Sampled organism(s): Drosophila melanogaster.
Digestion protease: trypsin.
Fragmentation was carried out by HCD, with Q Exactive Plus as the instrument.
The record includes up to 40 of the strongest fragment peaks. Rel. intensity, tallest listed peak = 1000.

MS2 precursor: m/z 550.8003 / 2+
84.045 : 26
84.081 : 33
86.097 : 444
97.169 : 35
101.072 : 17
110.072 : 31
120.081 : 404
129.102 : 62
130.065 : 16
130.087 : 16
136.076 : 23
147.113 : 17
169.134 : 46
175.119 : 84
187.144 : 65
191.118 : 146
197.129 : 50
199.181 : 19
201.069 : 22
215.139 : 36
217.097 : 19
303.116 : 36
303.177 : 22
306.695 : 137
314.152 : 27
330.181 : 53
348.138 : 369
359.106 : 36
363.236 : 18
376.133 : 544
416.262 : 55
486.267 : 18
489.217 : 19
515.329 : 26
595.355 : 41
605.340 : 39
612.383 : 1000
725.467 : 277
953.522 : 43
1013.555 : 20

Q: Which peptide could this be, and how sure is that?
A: {"FC(nem)IPVLQR": 0.99}

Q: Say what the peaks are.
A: [(84.045, "immonium Q-NH3"), (86.097, "immonium L/I"), (101.072, "immonium Q"), (120.081, "immonium F"), (169.134, "PV-CO internal"), (175.119, "y1"), (197.129, "PV internal"), (303.177, "y2"), (306.695, "y5^2"), (348.138, "a2"), (363.236, "y6^2"), (376.133, "b2"), (416.262, "y3"), (489.217, "b3"), (515.329, "y4"), (595.355, "y5-NH3"), (612.383, "y5"), (725.467, "y6"), (953.522, "y7")]

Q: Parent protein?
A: Eukaryotic translation initiation factor 4G1, isoform B (eIF4G1, A8DZ29), residues 1831 to 1838.

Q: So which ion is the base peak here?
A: Ion: y5. m/z: 612.383. Corresponds to the last 5 residues (PVLQR), charge 1+.